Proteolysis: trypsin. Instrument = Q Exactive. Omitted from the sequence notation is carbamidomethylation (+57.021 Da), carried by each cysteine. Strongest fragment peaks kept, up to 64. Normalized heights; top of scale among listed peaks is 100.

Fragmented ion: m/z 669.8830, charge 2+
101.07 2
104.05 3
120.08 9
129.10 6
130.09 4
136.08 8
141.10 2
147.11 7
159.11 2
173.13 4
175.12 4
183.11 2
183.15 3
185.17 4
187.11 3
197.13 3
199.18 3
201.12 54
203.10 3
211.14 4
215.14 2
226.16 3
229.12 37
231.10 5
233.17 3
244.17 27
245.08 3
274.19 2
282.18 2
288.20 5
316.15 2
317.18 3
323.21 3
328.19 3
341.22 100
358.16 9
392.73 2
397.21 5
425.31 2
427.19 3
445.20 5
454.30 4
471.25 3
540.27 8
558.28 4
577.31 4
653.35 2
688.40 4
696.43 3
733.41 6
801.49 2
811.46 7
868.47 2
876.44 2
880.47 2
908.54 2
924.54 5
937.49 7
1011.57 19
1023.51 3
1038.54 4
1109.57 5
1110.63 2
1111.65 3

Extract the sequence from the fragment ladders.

The precursor has m/z 669.8830 and charge 2+, which gives a neutral mass of 1337.751 Da.

Take water plus a proton (19.018) as the start and read the y series from the C-terminus:
y1 147.11: +128.09 = K
y2 244.17: +97.06 = P
y3 341.22: +97.05 = P
y4 454.30: +113.08 = L/I
y6 696.43: +242.13 = possibly E + L/I, or K + N
y7 811.46: +115.03 = D
y8 924.54: +113.08 = L/I
y9 1011.57: +87.03 = S
Mass difference, last y ion to MH+: 327.19 = unidentified residues

b ladder (N-terminus first), start = proton (1.007):
b2 229.12: +228.11 = possibly D + L/I, or E + V, or M + P
b3 328.19: +99.07 = V

So far the sequence reads {228.11}VSLD{242.13}LPPK, with masses in place of the unread parts. L stands for leucine or isoleucine, which have the same mass.

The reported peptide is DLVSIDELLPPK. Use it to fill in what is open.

The gap of 228.11 is DL, calculated 228.111.
The gap of 242.13 is EL, calculated 242.127.
Whole peptide: calculated 1337.744 Da, measured 1337.751.

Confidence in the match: 99%
Labelled peaks:
- 129.10: y1-H2O
- 130.09: y1-NH3
- 147.11: y1
- 159.11: int. VS-CO
- 183.15: int. LP-CO
- 187.11: int. VS
- 201.12: a2
- 211.14: int. LP
- 226.16: y2-H2O
- 229.12: b2
- 244.17: y2
- 245.08: int. DE
- 316.15: int. SID
- 323.21: y3-H2O
- 328.19: b3
- 341.22: y3
- 358.16: int. IDE
- 397.21: b4-H2O
- 445.20: int. SIDE
- 454.30: y4
- 471.25: int. IDEL
- 696.43: y6
- 811.46: y7
- 924.54: y8
- 1011.57: y9